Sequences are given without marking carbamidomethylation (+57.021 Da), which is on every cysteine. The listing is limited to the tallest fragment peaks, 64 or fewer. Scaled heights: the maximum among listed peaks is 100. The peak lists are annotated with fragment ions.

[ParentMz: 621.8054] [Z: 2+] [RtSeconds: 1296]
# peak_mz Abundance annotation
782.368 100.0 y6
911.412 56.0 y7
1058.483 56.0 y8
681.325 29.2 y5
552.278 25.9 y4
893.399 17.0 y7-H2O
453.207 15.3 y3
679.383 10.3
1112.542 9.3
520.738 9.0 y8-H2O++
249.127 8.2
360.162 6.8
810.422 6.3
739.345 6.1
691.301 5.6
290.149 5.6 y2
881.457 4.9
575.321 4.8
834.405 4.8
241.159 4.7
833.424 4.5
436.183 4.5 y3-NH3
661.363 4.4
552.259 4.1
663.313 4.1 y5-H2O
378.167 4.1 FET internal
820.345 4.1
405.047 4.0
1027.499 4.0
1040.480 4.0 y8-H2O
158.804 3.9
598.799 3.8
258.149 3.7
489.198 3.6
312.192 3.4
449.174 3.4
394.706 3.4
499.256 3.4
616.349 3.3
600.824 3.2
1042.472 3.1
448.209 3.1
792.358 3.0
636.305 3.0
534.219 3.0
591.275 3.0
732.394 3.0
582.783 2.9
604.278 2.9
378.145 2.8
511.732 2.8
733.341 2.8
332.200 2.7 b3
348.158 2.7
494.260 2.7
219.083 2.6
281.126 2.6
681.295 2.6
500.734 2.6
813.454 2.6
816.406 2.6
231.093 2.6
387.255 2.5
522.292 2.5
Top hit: ALFETEVYDR
Confidence: 0.99
Also possible: none
Calculated mass: 1241.5928 Da
Precursor mass error: +2.8 ppm
Bonds covered: 7 of 9
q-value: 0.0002
Source protein: Kelch protein K13, putative (PBANKA_1356700, A0A509ATG1)
Species: Plasmodium berghei

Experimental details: The peptides come from proteins digested with trypsin. MS/MS acquired on timsTOF Pro.